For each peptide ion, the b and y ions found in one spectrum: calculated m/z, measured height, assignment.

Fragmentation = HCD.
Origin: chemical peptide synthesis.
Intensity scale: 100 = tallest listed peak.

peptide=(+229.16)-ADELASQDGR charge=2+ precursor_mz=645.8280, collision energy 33
175.1190 = 6 <y1>
232.1404 = 100 <y2>
301.2073 = 6 <b1>
416.2343 = 29 <b2>
545.2769 = 12 <b3>
658.3609 = 18 <b4>
729.3980 = 18 <b5>
746.3792 = 6 <y7>
875.4218 = 18 <y8>
990.4487 = 6 <y9>
1059.5156 = 41 <b8>

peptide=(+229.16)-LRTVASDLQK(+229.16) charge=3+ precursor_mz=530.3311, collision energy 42
250.1813 = 9 <b2++>
300.7052 = 7 <b3++>
343.2543 = 6 <b1>
350.2394 = 4 <b4++>
376.2757 = 59 <y1>
385.7579 = 4 <b5++>
429.2740 = 5 <b6++>
486.7874 = 100 <b7++>
499.3554 = 2 <b2>
504.3343 = 41 <y2>
543.3295 = 6 <b8++>
600.4031 = 3 <b3>
607.3588 = 6 <b9++>
617.4184 = 26 <y3>
699.4715 = 2 <b4>
732.4453 = 6 <y4>
770.5086 = 1 <b5>
819.4774 = 7 <y5>
857.5406 = 2 <b6>
890.5145 = 3 <y6>
972.5676 = 21 <b7>
989.5829 = 1 <y7>
1085.6516 = 3 <b8>
1090.6306 = 2 <y8>
1213.7102 = 2 <b9>

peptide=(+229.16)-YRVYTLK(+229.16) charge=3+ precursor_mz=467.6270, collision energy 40
245.1835 = 2 <y2++>
275.1710 = 44 <b2++>
324.7052 = 4 <b3++>
376.2757 = 100 <y1>
393.2336 = 24 <b1>
406.2368 = 5 <b4++>
456.7607 = 8 <b5++>
489.3598 = 64 <y2>
504.8238 = 3 <y6++>
513.3027 = 9 <b6++>
549.3347 = 6 <b2>
590.4075 = 53 <y3>
648.4031 = 3 <b3>
753.4708 = 26 <y4>
811.4664 = 2 <b4>
852.5392 = 10 <y5>
912.5141 = 5 <b5>
1025.5981 = 4 <b6>

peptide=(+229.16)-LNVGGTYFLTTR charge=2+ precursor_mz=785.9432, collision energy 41
175.1190 = 87 <y1>
276.1666 = 21 <y2>
343.2543 = 74 <b1>
377.2143 = 21 <y3>
457.2972 = 100 <b2>
490.2984 = 13 <y4>
556.3656 = 29 <b3>
613.3871 = 17 <b4>
637.3668 = 10 <y5>
670.4086 = 26 <b5>
771.4562 = 64 <b6>
800.4301 = 8 <y6>
901.4778 = 4 <y7>
934.5195 = 43 <b7>
958.4993 = 6 <y8>
1015.5208 = 24 <y9>
1081.5880 = 18 <b8>
1114.5891 = 11 <y10>
1194.6720 = 4 <b9>
1228.6321 = 20 <y11>